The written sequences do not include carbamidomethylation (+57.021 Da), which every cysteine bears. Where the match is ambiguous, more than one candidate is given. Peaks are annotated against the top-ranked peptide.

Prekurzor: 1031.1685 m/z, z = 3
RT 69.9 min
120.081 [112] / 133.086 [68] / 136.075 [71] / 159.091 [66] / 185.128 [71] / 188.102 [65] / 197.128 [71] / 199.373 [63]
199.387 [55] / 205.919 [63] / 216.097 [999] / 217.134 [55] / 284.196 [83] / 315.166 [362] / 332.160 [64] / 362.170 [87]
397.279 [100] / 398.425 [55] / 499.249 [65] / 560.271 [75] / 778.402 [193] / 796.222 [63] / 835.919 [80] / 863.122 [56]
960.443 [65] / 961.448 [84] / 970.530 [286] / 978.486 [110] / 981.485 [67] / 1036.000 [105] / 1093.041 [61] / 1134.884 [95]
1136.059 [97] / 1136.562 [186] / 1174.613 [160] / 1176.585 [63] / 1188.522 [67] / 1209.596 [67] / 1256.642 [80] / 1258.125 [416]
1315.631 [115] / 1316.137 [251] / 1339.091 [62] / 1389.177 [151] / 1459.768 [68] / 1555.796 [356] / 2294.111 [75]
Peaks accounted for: 970.53 (y10); 1174.61 (y12 +GF); 1555.80 (y15 +PFH); 778.40 (y15 2+); 835.92 (y16 2+ +D); 978.49 (y18 2+ +VW); 1036.00 (y19 2+ +D); 1136.06 (y21 2+ +SL); 1209.60 (y22 2+ +F); 1258.13 (y23 2+ +P); 1315.63 (y24 2+ +D); 1389.18 (y25 2+ +F); 216.10 (b2 +TN); 315.17 (b3 +V); 188.10 (a2); 185.13 (AL internal); 332.16 (PFS internal); 362.17 (VFD internal); 560.27 (PFSLD internal); 120.08 (immonium F); 159.09 (immonium W); 1136.56 (y21 2+ M+1); 1316.14 (y24 2+ M+1)
Best hit: TNVFDPFSLDVWDPFHGFPGTTALSAPR - very likely
Mods: none; Formula: C145H203N35O41; Precursor mass error: -1.3 ppm; Cleavages seen: 12 of 27; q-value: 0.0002; Protein's organism: Glycine max; Neutral mass: 3090.484 Da; Order not fixed by the main ion series: T1-N2, S8-L9, V11-W12, P14-H16, G17-F18, P19-R28

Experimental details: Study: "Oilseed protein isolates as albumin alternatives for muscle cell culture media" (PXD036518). Conditions of this sample: organism: Glycine max; material: soybean protein isolate; extract: alkaline extraction, acid precipitation, soluble at pH 7.2, ultrafiltration 3 kDa. Enzyme used for proteolysis: trypsin. Instrument: Orbitrap Exploris 480, HCD.